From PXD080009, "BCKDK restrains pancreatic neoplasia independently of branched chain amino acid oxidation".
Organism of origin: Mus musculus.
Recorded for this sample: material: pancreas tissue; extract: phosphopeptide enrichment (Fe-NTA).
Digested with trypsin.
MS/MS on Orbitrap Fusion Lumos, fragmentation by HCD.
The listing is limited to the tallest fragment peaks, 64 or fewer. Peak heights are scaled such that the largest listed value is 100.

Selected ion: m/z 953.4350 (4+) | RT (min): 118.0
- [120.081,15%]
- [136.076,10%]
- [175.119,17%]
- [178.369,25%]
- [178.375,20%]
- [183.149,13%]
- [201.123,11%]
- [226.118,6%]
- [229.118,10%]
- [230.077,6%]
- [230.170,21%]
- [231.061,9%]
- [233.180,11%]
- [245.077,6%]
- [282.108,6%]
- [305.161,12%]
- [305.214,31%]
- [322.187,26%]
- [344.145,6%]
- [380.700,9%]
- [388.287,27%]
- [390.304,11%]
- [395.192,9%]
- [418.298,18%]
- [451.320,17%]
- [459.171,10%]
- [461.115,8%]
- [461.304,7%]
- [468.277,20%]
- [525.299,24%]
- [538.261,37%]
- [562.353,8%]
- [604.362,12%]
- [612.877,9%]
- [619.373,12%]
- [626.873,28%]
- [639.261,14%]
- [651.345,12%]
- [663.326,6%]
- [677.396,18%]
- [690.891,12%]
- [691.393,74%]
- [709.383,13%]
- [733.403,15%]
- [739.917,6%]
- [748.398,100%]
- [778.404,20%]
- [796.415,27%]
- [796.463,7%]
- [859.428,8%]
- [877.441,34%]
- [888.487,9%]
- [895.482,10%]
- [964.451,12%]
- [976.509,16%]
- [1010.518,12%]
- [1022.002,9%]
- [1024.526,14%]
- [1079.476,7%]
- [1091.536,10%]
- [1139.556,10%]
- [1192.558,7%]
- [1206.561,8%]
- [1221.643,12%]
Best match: [+304.2071]-LGEESK[+304.2071]EPLS[+79.9663]DEDEEDNDDVEPISEFR (prob. 0.99)
Modifications: a TMTpro tag on the N-terminus, a TMTpro tag on K6 and phosphorylation on S10
Elemental formula: C145[13C]14H247N34[15N]4O67P
Calculated monoisotopic mass: 3809.7177 Da
Cleavages seen: 17 of 26
From protein: Methylosome subunit pICln (Clns1a, Q923F1)
Species: Mus musculus
Residues whose order the peaks leave open: G2-E3, S5-K6, S10-N17
Fragment assignments: 120.081 (immonium F); 175.119 (y1); 201.123 (int(IS)); 226.118 (y3^2); 229.118 (int(VE)); 230.077 (int(DN)); 231.061 (int(DD)); 245.077 (int(DE)); 305.161 (y2-NH3); 305.214 (whole tag); 322.187 (y2); 344.145 (int(DVE)); 390.304 (a1); 418.298 (b1); 459.171 (int(DDVE)); 538.261 (y4); 562.353 (int(K[+304.2071]E)); 604.362 (b3); 626.873 (b6^2); 651.345 (y5); 691.393 (b7^2); 733.403 (b4); 739.917 (b8^2); 748.398 (y6); 796.463 (b9^2); 859.428 (y7-H2O); 877.441 (y7); 888.487 (b11-H3PO4^2); 976.509 (y8); 1010.518 (b13-H3PO4^2); 1091.536 (y9); 1139.556 (b15-H3PO4^2); 1206.561 (y10)